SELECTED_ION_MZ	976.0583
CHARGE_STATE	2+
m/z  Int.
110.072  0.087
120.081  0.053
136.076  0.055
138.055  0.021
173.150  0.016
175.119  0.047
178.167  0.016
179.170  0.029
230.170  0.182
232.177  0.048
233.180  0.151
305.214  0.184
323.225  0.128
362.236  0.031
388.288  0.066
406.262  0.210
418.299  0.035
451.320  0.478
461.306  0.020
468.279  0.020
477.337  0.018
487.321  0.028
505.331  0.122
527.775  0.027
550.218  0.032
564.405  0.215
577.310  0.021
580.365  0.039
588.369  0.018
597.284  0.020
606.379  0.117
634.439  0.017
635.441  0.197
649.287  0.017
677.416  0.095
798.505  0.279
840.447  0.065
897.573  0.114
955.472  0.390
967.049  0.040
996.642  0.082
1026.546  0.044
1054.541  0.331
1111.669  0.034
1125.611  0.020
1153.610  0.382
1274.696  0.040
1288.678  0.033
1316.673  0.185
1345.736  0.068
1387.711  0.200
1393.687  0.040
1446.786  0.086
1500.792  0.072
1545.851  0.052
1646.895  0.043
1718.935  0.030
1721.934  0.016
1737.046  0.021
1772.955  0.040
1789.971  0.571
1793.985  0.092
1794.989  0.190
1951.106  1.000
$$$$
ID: [TMTpro]-TVTAM[Dioxidation]DVVYALK[TMTpro] - highly likely, 90%
Modified residues: a TMTpro tag on the N-terminus, dioxidation on M5 and a TMTpro tag on K12; Molecular formula: C75[13C]14H149N15[15N]4O26S; Theoretical neutral mass: 1950.0993 Da; Precursor error: +1.4 ppm; Intensity explained: 71%
Fragment matches:
- 451.320: y1
- 564.405: y2
- 635.441: y3
- 798.505: y4
- 897.573: y5
- 996.642: y6
- 1111.669: y7
- 1274.696: y8
- 1345.736: y9
- 1446.786: y10
- 1545.851: y11
- 406.262: b1
- 505.331: b2
- 606.379: b3
- 677.416: b4
- 840.447: b5
- 955.472: b6
- 1054.541: b7
- 1153.610: b8
- 1316.673: b9
- 1387.711: b10
- 1500.792: b11
- 487.321: b2-H2O
- 588.369: b3-H2O
- 477.337: a2
- 1026.546: a7
- 1125.611: a8
- 1288.678: a9
- 967.049: precursor-H2O^2
- 1951.106: precursor
- 136.076: imm. Y
- 305.214: whole tag

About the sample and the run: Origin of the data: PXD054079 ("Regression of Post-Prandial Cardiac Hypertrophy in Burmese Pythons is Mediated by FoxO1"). Taxonomy: Python bivittatus. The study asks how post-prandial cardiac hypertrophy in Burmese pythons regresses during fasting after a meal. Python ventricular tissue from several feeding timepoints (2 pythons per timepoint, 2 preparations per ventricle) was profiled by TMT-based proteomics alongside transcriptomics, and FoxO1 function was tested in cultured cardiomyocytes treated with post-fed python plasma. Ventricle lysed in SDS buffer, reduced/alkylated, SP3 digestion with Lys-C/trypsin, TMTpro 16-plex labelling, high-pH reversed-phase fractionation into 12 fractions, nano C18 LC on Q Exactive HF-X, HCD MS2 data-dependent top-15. Sample details: material: heart ventricle tissue; mixed: pooled feeding timepoints (TMT multiplex). The peptides come from proteins digested with trypsin. Acquisition instrument: Q Exactive HF-X. Peaks come from MaxQuant's processed lists, in which most multiply charged fragments are given as 1+.